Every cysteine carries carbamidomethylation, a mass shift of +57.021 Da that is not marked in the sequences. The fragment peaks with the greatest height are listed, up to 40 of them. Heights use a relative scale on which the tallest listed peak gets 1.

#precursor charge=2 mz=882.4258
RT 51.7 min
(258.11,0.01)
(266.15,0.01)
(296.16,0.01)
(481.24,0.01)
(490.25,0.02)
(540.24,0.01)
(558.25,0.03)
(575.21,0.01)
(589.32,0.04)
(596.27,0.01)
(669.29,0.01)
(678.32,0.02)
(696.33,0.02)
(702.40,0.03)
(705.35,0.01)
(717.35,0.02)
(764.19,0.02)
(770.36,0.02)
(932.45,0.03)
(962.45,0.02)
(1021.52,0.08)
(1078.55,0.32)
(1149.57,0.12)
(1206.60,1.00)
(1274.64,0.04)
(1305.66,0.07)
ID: DAASNVGAGGFDIVDDIK
Assignment confidence: secure, 99%
Alternative assignments: n/a
Molecular formula: C75H118N20O29; Bond coverage: 9 of 17; Residues the ladder does not order: D1-A3, S4-N5, G10-D12, D15-K18
Peak labels: 258.11 = b3 | 490.25 = y4 | 540.24 = b6-H2O | 558.25 = b6 | 589.32 = y5 | 669.29 = b8-NH3 | 702.40 = y6 | 1021.52 = y9 | 1078.55 = y10 | 1149.57 = y11 | 1206.60 = y12 | 1305.66 = y13

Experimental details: Proteolysis was carried out with trypsin. The spectra were recorded on Q Exactive.